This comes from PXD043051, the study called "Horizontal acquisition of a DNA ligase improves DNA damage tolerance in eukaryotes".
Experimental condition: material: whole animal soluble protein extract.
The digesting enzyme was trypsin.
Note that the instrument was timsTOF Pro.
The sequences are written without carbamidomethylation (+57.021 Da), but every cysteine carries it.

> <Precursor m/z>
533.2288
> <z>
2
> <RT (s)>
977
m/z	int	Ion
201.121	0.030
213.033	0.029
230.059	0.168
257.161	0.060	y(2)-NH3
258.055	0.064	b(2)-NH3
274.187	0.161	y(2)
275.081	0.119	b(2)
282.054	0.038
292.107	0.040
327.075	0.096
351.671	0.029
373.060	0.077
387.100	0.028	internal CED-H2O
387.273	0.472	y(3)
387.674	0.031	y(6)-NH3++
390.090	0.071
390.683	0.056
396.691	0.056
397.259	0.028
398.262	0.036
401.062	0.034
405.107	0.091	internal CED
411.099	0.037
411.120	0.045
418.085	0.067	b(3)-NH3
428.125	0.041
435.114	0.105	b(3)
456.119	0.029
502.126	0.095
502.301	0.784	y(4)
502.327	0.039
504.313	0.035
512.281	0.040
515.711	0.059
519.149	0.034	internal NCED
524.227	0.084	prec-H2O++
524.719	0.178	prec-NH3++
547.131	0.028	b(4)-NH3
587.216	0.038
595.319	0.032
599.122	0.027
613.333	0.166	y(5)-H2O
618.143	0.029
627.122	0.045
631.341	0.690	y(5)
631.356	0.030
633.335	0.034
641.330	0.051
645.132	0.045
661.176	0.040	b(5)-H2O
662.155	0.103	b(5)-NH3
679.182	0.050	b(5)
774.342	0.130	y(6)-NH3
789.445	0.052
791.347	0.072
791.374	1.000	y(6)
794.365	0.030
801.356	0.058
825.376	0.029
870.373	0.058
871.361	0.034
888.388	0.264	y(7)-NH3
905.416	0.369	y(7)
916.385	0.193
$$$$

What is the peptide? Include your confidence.
CNCEDLVR - very strong

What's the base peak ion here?
m/z 791.374: y(6), the last 6 residues (CEDLVR), charge 1+.